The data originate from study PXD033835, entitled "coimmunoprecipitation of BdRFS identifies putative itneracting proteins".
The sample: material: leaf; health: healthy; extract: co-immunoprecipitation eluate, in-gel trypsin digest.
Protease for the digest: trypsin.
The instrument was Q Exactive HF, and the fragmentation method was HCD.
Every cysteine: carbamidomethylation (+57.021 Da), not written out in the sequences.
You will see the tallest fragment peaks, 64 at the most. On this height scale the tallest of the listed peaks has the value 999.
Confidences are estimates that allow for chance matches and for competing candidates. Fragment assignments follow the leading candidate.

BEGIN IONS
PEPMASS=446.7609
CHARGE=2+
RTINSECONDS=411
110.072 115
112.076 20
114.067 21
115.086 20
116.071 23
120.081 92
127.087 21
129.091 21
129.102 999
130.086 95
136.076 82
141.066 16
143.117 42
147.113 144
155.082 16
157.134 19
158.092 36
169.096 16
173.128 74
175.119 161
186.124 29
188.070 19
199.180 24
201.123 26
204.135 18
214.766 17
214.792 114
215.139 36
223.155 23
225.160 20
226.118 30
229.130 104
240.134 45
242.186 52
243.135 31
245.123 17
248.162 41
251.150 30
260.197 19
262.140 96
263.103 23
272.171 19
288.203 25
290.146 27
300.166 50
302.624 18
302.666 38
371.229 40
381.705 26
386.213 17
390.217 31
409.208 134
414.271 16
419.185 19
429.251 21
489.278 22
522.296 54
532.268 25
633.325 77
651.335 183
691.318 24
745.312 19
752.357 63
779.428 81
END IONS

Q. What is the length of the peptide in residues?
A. 7 residues.

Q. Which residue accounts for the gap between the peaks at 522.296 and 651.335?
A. Between the peaks lies a gap of 129.039, matching glutamate (E), for which the residue mass is 129.043.

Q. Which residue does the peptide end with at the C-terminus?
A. The residue is lysine (K).

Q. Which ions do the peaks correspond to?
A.
mz,ion
147.113,y1
262.140,y2
409.208,y3
522.296,y4
651.335,y5
779.428,y6
390.217,y6²⁺
242.186,b2
371.229,b3
129.102,y1-H2O
130.086,y1-NH3
633.325,y5-H2O
381.705,y6-NH3²⁺
225.160,b2-NH3
120.081,imm(F)

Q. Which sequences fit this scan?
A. LKEIFDK
Assignment confidence: 99%